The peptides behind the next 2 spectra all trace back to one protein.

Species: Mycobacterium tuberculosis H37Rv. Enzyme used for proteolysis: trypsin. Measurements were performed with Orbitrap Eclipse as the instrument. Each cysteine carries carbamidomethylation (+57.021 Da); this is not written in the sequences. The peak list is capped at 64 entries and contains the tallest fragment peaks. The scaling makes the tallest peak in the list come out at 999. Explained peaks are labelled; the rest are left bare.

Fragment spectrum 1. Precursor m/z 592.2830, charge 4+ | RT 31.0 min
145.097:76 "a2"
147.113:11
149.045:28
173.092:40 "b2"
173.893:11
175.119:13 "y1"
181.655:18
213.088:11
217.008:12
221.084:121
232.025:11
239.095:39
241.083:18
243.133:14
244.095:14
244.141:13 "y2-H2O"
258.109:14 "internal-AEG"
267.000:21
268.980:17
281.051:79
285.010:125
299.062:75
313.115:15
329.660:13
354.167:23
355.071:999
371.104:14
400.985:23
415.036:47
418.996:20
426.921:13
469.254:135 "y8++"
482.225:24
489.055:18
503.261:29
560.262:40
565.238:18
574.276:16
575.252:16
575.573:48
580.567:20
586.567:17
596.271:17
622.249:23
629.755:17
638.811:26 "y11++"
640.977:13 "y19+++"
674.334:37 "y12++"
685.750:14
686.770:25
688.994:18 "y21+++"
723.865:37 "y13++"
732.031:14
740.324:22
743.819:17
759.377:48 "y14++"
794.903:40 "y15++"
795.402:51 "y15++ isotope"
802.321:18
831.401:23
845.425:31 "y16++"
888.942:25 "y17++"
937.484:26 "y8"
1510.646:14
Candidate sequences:
#1 TAEGSGSSTAAVASHDPSHTRPSR: 99%

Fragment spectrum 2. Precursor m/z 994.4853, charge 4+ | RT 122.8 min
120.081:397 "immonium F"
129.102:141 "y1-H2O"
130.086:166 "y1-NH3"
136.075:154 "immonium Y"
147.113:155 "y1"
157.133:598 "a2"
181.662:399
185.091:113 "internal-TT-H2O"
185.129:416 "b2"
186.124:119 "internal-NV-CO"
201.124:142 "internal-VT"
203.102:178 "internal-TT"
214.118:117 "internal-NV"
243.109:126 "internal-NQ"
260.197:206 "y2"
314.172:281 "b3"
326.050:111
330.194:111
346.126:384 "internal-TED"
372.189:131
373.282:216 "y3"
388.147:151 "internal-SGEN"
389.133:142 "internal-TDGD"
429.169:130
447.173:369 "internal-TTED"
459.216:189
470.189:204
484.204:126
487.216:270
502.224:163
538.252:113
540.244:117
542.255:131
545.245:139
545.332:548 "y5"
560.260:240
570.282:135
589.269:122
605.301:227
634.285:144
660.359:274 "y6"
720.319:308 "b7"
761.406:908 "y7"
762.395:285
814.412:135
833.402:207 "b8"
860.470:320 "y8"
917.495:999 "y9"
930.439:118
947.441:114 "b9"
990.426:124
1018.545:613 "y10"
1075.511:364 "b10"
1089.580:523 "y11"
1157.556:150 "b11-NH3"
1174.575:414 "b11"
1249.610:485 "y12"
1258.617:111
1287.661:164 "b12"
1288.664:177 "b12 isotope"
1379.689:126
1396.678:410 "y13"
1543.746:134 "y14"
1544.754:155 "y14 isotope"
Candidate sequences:
#1 ALEAGYDLNQVLTTEDLVSGENVFFCATGVTDGDLLK: 99%

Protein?
Fructose-1,6-bisphosphatase class 2 (glpX, P9WN21).

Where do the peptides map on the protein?
TAEGSGSSTAAVASHDPSHTRPSR (2-25), ALEAGYDLNQVLTTEDLVSGENVFFCATGVTDGDLLK (272-308).

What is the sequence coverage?
Out of 362 residues, 61; that is 17%.